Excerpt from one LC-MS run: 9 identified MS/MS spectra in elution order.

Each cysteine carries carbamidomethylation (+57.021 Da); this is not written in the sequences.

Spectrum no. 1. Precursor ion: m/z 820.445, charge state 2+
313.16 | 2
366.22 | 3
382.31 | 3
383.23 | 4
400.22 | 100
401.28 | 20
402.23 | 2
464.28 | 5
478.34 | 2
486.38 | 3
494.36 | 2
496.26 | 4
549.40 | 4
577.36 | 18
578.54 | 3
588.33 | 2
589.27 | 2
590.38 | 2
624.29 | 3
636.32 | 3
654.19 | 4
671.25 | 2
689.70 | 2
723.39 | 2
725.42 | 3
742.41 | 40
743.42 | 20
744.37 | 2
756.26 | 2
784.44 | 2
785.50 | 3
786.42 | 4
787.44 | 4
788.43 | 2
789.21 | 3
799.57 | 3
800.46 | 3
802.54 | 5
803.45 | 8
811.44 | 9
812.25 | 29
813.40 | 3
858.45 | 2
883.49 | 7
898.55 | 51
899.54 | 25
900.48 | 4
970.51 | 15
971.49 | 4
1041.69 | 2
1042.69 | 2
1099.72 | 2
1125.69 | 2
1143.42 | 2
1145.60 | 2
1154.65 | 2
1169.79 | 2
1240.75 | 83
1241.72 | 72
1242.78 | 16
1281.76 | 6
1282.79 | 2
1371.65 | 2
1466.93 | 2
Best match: LRSELAIDGVADPQR
Confidence in the match: 99%
Other possibilities: none in contention
Elemental formula: C69H118N22O24
Explained intensity: 75%
Residues whose order the peaks leave open: L1-E4, L5-A6, I7-D8, G9-A11, P13-R15
Matched peaks: y(3)-H2O at 382.31, y(3)-NH3 at 383.23, y(3) at 400.22, y(3) 13C at 401.28, b(4) at 486.38, y(7)-NH3 at 725.42, y(7) at 742.41, y(7) 13C at 743.42, parent-H2O^2+ at 811.44, parent-NH3^2+ at 812.25, b(8) at 898.55, b(8) 13C at 899.54, y(9) at 970.51, y(9) 13C at 971.49, b(11) at 1125.69, y(11) at 1154.65, b(12) at 1240.75, b(12) 13C at 1241.72

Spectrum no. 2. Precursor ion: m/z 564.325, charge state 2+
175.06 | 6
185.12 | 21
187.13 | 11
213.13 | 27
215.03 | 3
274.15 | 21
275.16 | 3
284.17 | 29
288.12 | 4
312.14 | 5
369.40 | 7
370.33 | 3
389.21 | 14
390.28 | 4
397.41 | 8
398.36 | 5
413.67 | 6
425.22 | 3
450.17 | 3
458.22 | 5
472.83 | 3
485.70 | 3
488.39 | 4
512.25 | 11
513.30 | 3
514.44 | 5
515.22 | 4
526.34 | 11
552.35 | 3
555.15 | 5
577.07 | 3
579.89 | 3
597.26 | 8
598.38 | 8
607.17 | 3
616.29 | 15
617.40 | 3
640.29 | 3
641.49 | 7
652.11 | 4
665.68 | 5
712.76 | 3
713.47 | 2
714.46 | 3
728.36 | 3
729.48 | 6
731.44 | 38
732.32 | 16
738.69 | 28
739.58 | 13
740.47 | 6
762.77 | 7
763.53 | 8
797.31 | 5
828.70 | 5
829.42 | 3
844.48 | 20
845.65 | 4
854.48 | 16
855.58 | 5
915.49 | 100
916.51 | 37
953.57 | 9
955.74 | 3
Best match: VIALDQVDVR
Confidence in the match: 99%
Other possibilities: none in contention
Elemental formula: C49H86N14O16
Explained intensity: 67%
Residues whose order the peaks leave open: V1-I2
Matched peaks: y(1) at 175.06, a(2) at 185.12, b(2) at 213.13, y(2) at 274.15, b(3) at 284.17, y(3) at 389.21, y(3) 13C at 390.28, b(4) at 397.41, y(8)^2+ at 458.22, y(4) at 488.39, b(5) at 512.25, b(5) 13C at 513.30, y(5)-H2O at 598.38, y(5) at 616.29, y(5) 13C at 617.40, b(6) at 640.29, y(6) at 731.44, y(6) 13C at 732.32, y(7) at 844.48, y(7) 13C at 845.65, b(8) at 854.48, b(8) 13C at 855.58, y(8) at 915.49, y(8) 13C at 916.51, b(9) at 953.57

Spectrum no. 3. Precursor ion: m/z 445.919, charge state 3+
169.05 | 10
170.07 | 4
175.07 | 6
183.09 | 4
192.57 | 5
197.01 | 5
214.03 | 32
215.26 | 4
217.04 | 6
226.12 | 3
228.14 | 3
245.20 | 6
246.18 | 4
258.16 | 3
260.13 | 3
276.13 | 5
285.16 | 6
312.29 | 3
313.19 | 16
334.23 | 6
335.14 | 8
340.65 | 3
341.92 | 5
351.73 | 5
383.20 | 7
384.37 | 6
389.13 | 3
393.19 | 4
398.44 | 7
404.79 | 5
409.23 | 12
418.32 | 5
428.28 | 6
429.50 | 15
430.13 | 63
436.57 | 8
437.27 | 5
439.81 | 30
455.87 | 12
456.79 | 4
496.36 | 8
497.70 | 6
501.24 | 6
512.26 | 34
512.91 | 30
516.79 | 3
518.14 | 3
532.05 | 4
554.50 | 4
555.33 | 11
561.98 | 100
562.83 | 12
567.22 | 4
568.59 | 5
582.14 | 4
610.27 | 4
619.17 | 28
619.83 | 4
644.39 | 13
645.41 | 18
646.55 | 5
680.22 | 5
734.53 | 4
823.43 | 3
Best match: VNVLDDLALAHR
Confidence in the match: 99%
Other possibilities: none in contention
Elemental formula: C58H98N18O18
Explained intensity: 45%
Residues whose order the peaks leave open: D5-L7
Matched peaks: y(1) at 175.07, b(2) at 214.03, a(3) at 285.16, y(2) at 312.29, b(3) at 313.19, y(3) at 383.20, b(4)-NH3 at 409.23, parent-H2O^3+ at 439.81, y(8)^2+ at 455.87, y(4) at 496.36, y(9)^2+ at 512.26, y(10)^2+ at 561.98, y(5) at 567.22, y(11)^2+ at 619.17

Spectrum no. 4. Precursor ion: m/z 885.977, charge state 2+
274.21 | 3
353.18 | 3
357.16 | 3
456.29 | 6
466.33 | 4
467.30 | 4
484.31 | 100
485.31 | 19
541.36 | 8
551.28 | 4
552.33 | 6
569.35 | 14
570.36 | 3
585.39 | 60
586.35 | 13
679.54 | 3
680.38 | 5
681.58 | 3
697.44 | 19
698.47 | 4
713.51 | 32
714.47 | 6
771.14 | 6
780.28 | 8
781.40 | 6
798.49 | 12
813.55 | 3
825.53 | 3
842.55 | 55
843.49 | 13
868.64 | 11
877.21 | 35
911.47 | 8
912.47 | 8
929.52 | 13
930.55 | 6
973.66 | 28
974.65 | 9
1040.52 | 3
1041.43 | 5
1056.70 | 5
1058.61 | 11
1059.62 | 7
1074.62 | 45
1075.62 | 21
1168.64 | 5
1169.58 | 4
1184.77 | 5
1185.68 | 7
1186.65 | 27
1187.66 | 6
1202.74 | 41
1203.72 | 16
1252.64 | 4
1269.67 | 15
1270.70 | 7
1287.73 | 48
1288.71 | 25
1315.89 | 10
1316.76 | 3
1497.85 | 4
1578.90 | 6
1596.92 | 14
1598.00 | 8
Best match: LVDQLQTMEQTPLVR
Confidence in the match: 99%
Other possibilities: none in contention
Elemental formula: C76H131N21O25S
Explained intensity: 92%
Residues whose order the peaks leave open: L1-Q4, P12-L13
Matched peaks: y(2) at 274.21, b(4) at 456.29, y(4)-H2O at 466.33, y(4) at 484.31, y(4) 13C at 485.31, a(5) at 541.36, b(5)-H2O at 551.28, b(5)-NH3 at 552.33, b(5) at 569.35, b(5) 13C at 570.36, y(5) at 585.39, y(5) 13C at 586.35, b(6)-H2O at 679.54, b(6)-NH3 at 680.38, b(6)-NH3 13C at 681.58, b(6) at 697.44, b(6) 13C at 698.47, y(6) at 713.51, y(6) 13C at 714.47, b(7) at 798.49, y(7)-NH3 at 825.53, y(7) at 842.55, y(7) 13C at 843.49, parent-H2O^2+ at 877.21, b(8)-H2O at 911.47, b(8) at 929.52, b(8) 13C at 930.55, y(8) at 973.66, y(8) 13C at 974.65, b(9)-H2O at 1040.52, y(9)-H2O at 1056.70, b(9) at 1058.61, b(9) 13C at 1059.62, y(9) at 1074.62, y(9) 13C at 1075.62, b(10)-H2O at 1168.64, y(10)-H2O at 1184.77, y(10)-NH3 at 1185.68, b(10) at 1186.65, b(10) 13C at 1187.66, y(10) at 1202.74, y(10) 13C at 1203.72, b(11)-H2O at 1269.67, b(11) at 1287.73, b(11) 13C at 1288.71, y(11) at 1315.89, y(11) 13C at 1316.76, b(13) at 1497.85, b(14)-H2O at 1578.90, b(14) at 1596.92, b(14) 13C at 1598.00

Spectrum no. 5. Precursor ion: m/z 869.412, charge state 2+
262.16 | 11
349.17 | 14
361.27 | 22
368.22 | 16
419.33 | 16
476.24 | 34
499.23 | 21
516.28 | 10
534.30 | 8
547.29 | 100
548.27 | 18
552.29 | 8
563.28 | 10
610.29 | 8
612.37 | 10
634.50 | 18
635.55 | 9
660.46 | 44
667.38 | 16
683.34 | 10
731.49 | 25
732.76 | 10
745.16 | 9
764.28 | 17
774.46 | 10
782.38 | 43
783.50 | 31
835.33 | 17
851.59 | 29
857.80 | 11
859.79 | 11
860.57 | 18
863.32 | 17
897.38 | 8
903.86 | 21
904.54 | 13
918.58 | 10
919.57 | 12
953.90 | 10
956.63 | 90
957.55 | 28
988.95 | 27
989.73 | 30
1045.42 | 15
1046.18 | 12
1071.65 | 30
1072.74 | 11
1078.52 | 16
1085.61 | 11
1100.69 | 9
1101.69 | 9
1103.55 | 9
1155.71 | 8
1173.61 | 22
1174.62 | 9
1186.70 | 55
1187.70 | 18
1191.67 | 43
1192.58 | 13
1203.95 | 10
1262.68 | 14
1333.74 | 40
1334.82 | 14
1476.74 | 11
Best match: ATTMFDDPQAIADVSR
Confidence in the match: 99%
Other possibilities: none in contention
Elemental formula: C73H116N20O27S
Explained intensity: 60%
Residues whose order the peaks leave open: A1-M4, P8-Q9, S15-R16
Matched peaks: y(2) at 262.16, y(3) at 361.27, y(4) at 476.24, b(5)-H2O at 534.30, y(5) at 547.29, y(5) 13C at 548.27, b(5) at 552.29, y(6) at 660.46, b(6) at 667.38, y(7) at 731.49, b(7)-H2O at 764.28, b(7) at 782.38, parent-H2O^2+ at 860.57, y(9) at 956.63, y(9) 13C at 957.55, y(10) at 1071.65, y(10) 13C at 1072.74, b(10) at 1078.52, b(11)-H2O at 1173.61, y(11) at 1186.70, y(11) 13C at 1187.70, b(11) at 1191.67, b(11) 13C at 1192.58, b(12) at 1262.68, y(12) at 1333.74, y(12) 13C at 1334.82, b(14) at 1476.74

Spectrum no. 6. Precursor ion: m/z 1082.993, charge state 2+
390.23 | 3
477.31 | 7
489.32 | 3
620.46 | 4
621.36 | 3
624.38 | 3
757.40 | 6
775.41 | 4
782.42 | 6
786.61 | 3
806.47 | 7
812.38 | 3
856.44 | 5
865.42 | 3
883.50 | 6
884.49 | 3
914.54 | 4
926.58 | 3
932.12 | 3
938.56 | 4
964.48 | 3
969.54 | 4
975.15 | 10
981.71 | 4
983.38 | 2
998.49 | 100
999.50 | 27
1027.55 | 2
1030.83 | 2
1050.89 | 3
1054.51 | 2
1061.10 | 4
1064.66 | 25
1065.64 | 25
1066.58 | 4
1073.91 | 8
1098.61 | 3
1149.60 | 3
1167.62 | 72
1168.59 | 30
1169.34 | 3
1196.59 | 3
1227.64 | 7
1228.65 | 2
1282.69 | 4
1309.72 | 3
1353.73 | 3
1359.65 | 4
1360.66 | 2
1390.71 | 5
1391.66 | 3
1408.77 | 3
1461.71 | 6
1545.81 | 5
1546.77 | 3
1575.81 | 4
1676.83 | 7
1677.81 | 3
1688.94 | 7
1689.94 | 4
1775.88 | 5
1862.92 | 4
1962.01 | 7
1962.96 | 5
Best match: TDREFYADPTYGEMWVGK
Confidence in the match: 99%
Other possibilities: none in contention
Elemental formula: C98H137N23O31S
Explained intensity: 64%
Residues whose order the peaks leave open: T1-D2, R3-Y6, P9-T10, G12-E13, G17-K18
Matched peaks: y(4) at 489.32, y(5) at 620.46, y(7) at 806.47, b(6) at 812.38, b(7)-H2O at 865.42, b(7) at 883.50, b(7) 13C at 884.49, y(8) at 969.54, y(16)^2+ at 975.15, b(8) at 998.49, b(8) 13C at 999.50, y(10)-H2O at 1149.60, y(10) at 1167.62, y(10) 13C at 1168.59, b(10) at 1196.59, y(11) at 1282.69, y(12) at 1353.73, b(11) at 1359.65, b(11) 13C at 1360.66, b(13) at 1545.81, b(13) 13C at 1546.77, b(14) at 1676.83, b(14) 13C at 1677.81, y(15)-NH3 at 1775.88, b(15) at 1862.92, b(16) at 1962.01, b(16) 13C at 1962.96

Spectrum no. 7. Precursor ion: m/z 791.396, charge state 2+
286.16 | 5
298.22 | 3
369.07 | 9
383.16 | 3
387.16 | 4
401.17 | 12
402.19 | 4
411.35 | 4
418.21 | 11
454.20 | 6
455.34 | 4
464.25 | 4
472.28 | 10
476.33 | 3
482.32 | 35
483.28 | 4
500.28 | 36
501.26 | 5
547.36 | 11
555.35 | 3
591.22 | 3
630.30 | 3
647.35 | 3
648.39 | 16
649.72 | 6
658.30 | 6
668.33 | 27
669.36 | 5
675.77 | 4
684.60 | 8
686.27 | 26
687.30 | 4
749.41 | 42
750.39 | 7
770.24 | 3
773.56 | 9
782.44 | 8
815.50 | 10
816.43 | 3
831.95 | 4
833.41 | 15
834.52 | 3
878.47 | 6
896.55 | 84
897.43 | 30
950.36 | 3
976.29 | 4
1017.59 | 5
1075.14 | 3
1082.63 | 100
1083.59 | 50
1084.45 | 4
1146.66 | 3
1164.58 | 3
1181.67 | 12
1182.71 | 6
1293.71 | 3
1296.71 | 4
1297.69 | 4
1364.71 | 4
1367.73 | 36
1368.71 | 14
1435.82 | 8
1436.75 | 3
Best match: TIADVWFTTEEAAK
Confidence in the match: 99%
Other possibilities: none in contention
Elemental formula: C72H108N16O24
Explained intensity: 88%
Residues whose order the peaks leave open: T1-I2
Matched peaks: b(3) at 286.16, b(4)-H2O at 383.16, b(4) at 401.17, b(4) 13C at 402.19, y(4) at 418.21, a(5) at 472.28, b(5)-H2O at 482.32, b(5)-H2O 13C at 483.28, b(5) at 500.28, b(5) 13C at 501.26, y(5) at 547.36, y(6)-H2O at 630.30, y(6) at 648.39, a(6) at 658.30, b(6)-H2O at 668.33, b(6)-H2O 13C at 669.36, y(12)^2+ at 684.60, b(6) at 686.27, b(6) 13C at 687.30, y(7) at 749.41, y(7) 13C at 750.39, parent-H2O^2+ at 782.44, b(7)-H2O at 815.50, b(7)-H2O 13C at 816.43, b(7) at 833.41, b(7) 13C at 834.52, y(8)-H2O at 878.47, y(8) at 896.55, y(8) 13C at 897.43, b(9)-H2O at 1017.59, y(9) at 1082.63, y(9) 13C at 1083.59, b(10)-H2O at 1146.66, y(10) at 1181.67, y(10) 13C at 1182.71, b(11) at 1293.71, y(11) at 1296.71, b(12) at 1364.71, y(12) at 1367.73, y(12) 13C at 1368.71, b(13) at 1435.82, b(13) 13C at 1436.75

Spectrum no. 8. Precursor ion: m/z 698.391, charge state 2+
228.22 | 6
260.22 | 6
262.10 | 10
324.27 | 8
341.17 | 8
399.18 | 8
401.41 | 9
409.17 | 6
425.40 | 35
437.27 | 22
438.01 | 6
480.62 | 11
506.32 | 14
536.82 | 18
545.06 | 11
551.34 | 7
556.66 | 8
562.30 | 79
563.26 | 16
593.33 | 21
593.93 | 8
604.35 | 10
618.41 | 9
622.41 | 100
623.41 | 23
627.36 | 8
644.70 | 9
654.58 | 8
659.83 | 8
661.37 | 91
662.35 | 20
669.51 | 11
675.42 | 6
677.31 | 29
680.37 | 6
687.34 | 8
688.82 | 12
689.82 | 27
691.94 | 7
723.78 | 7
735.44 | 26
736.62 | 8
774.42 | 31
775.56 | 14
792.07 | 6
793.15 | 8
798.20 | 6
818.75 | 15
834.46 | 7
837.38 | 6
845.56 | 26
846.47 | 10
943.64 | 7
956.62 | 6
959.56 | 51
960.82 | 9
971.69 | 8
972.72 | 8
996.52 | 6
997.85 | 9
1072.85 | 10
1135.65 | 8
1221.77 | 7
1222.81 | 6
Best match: [Gln->pyro-Glu]-QVLLNAIVHYSR
Confidence in the match: 99%
Other possibilities: none in contention
Elemental formula: C64H102N18O17
Explained intensity: 67%
Residues whose order the peaks leave open: Q1-V2
Matched peaks: y(2) at 262.10, b(3) at 324.27, y(3) at 425.40, b(4) at 437.27, y(8)^2+ at 480.62, y(9)^2+ at 536.82, b(5) at 551.34, y(4) at 562.30, y(4) 13C at 563.26, y(10)^2+ at 593.33, b(6)-H2O at 604.35, b(6) at 622.41, b(6) 13C at 623.41, y(5) at 661.37, y(5) 13C at 662.35, b(7) at 735.44, b(7) 13C at 736.62, y(6) at 774.42, y(6) 13C at 775.56, b(8) at 834.46, y(7) at 845.56, y(7) 13C at 846.47, a(9) at 943.64, y(8) at 959.56, b(9) at 971.69, b(11) at 1221.77, b(11) 13C at 1222.81

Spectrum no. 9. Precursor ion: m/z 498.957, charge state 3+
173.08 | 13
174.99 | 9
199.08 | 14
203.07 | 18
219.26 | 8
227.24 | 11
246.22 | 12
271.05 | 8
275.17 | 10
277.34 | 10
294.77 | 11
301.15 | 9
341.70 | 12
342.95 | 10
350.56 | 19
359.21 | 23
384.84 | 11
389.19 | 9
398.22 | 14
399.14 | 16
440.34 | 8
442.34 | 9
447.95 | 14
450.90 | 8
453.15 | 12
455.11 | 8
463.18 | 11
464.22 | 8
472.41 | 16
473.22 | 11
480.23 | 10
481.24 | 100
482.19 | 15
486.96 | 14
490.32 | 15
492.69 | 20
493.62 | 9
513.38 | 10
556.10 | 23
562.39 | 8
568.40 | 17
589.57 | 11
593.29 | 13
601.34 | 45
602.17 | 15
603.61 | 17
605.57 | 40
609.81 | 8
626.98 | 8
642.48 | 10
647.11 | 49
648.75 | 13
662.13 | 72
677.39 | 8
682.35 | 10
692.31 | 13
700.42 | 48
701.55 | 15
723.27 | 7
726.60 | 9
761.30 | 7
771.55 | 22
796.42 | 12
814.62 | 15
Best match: SDSLHAAIVEIIVK
Confidence in the match: 99%
Other possibilities: none in contention
Elemental formula: C67H115N17O21
Explained intensity: 28%
Residues whose order the peaks leave open: S1-D2, L4-A7, V13-K14
Matched peaks: b(2) at 203.07, y(2) at 246.22, b(7)^2+ at 341.70, y(3) at 359.21, b(8)^2+ or y(7)-H2O^2+ at 398.22, b(9)^2+ at 447.95, y(4) at 472.41, y(5) at 601.34, y(5) 13C at 602.17, y(11)^2+ at 603.61, y(12)^2+ at 647.11, y(6) at 700.42, y(6) 13C at 701.55

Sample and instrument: The sample comes from Cutibacterium granulosum DSM 20700. The peptides result from digestion with trypsin. How were the spectra acquired? On Orbitrap Fusion Lumos, using CID. Fragment masses are of low resolution, good to about 0.5 m/z.